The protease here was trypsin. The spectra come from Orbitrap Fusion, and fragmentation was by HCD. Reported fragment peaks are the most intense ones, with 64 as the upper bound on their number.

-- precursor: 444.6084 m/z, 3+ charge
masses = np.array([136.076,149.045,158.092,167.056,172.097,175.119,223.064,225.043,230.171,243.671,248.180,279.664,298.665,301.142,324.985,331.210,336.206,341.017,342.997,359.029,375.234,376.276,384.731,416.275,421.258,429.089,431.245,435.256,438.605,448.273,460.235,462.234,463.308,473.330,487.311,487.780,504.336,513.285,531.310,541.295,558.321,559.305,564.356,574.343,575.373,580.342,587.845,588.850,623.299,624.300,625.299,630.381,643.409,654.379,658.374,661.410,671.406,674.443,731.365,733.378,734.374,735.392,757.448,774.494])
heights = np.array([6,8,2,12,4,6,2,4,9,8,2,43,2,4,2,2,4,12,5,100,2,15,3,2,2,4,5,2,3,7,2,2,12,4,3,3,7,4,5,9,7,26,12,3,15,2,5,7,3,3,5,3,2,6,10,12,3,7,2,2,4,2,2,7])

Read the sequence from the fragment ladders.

Precursor neutral mass is 1330.803 Da (m/z 444.6084, charge state 3+).

Reading the y ions from the C-terminus, with water plus a proton (19.018) as the start:
y1 376.276: +357.258 = K(+229.16)
y2 463.308: +87.032 = S
y3 564.356: +101.048 = T
y4 661.410: +97.054 = P
y5 774.494: +113.084 = L/I
Delta (MH+ - last y): 557.32 = a gap (residues unknown)

The b-ion series, read from the N-terminus, with a start of 1.007 (one proton):
b 558.321: +557.314 = a gap (residues unknown)
b 671.406: +113.085 = L/I

Partial sequence: [557.314 Da]LPTSK(tmt). L stands for leucine or isoleucine, which have the same mass.

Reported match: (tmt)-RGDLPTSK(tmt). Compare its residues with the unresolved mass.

(tmt)-RGD accounts for the 557.314 gap (calc. 557.312).
Total: 1330.797 Da calculated, 1330.803 Da from the precursor.

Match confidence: 98%
Assignments: 230.171 [cleaved tag]; 279.664 [b3++]; 331.210 [y4++]; 336.206 [b4++]; 376.276 [y1]; 384.731 [b5++]; 435.256 [b6++]; 438.605 [p-H2O+++]; 463.308 [y2]; 541.295 [b3-NH3]; 558.321 [b3]; 564.356 [y3]; 643.409 [a4]; 654.379 [b4-NH3]; 661.410 [y4]; 671.406 [b4]; 774.494 [y5]